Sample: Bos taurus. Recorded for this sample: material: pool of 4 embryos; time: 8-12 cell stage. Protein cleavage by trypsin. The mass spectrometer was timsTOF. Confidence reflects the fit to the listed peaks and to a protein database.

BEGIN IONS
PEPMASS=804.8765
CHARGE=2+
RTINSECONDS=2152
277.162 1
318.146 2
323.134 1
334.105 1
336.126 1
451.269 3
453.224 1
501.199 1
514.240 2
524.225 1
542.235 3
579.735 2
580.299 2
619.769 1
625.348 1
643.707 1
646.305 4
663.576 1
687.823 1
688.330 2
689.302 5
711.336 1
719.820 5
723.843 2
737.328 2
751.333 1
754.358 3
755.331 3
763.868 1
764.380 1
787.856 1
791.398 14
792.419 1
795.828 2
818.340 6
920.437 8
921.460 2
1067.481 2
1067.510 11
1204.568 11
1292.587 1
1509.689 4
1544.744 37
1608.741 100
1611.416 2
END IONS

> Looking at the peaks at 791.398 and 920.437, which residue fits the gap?
Gap: 129.039 | Match: glutamate (E) | Residue mass: 129.043

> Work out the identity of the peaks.
451.269 y_3
580.299 y_4
791.398 y_6
920.437 y_7
1067.510 y_8
1204.568 y_9
646.305 y_10^2
719.820 y_11^2
1509.689 y_12
755.331 y_12^2
318.146 b_3
542.235 b_5
689.302 b_6
818.340 b_7
579.735 b_10^2
687.823 y_11-CH4SO^2
524.225 b_5-H2O
514.240 a_5
1608.741 p
688.330 y_11-CH4SO^2 13C

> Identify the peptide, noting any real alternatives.
VAM(ox)SHFEPNEYIR
Estimated probability: 99%

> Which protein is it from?
Aconitate hydratase, mitochondrial (ACO2, P20004), residues 32 to 44.

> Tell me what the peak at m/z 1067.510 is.
The peak at m/z 1067.510 is y_8: the last 8 residues (FEPNEYIR), charge 1+.